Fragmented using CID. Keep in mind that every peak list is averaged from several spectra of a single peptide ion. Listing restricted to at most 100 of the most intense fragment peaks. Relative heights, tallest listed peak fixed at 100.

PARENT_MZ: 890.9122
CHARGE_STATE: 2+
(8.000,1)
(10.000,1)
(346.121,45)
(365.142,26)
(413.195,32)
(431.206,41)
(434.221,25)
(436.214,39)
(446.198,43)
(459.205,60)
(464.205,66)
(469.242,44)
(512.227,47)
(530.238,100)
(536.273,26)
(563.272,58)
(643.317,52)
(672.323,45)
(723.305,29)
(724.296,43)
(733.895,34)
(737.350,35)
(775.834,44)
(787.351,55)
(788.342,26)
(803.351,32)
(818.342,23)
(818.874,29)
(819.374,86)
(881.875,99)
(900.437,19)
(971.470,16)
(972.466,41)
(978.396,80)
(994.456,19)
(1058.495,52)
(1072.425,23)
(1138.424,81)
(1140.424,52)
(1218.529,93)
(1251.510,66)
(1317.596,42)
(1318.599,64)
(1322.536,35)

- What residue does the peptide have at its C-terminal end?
  It is lysine (K).

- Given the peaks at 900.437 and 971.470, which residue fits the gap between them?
  Gap of 71.033 observed, consistent with residue mass 71.037 for alanine (A).

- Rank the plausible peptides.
  GSYGVVC(+57.02)SALDTHTGEK [99%]

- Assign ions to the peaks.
  1218.529 [y11]; 464.205 [b5]; 1318.599 [y12 iso1]; 563.272 [b6]; 787.351 [y7]; 1058.495 [y10]; 672.323 [y6]; 446.198 [b5-H2O]; 1317.596 [y12]; 436.214 [a5]; 737.350 [y14++]; 818.874 [y15++]; 723.305 [b7]; 788.342 [y7 iso1]; 365.142 [b4]; 434.221 [y4]; 900.437 [y8]; 994.456 [b10]; 971.470 [y9]

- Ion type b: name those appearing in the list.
  b4, b5, b6, b7 and b10.

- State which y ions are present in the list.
  y4, y6, y7, y8, y9, y10, y11, y12, y14 and y15.